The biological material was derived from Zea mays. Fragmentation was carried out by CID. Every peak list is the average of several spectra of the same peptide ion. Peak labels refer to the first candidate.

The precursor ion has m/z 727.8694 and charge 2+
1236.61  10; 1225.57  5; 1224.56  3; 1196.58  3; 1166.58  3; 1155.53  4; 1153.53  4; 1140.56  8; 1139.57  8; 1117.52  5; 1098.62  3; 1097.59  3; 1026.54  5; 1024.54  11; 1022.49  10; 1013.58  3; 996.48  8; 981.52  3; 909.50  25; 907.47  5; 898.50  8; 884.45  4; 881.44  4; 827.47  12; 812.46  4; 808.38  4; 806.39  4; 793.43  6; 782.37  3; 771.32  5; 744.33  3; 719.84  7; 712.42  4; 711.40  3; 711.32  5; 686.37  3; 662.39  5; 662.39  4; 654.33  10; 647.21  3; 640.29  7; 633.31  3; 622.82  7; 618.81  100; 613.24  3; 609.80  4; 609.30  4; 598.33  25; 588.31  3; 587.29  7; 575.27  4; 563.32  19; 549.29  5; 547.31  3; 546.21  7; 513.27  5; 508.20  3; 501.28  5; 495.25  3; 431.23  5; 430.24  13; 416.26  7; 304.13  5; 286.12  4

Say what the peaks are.
430.24 y3; 501.28 y4; 598.33 y5; 711.40 y6; 812.46 y7; 909.50 y8; 1024.54 y9; 1139.57 y10; 1236.61 y11; 618.81 y11^2; 654.33 y12^2; 546.21 b5; 609.80 y11-H2O^2; 431.23 y3 iso1; 1140.56 y10 iso1

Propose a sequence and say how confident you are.
FAPDDPTLPAPWK
Estimated confidence: 99%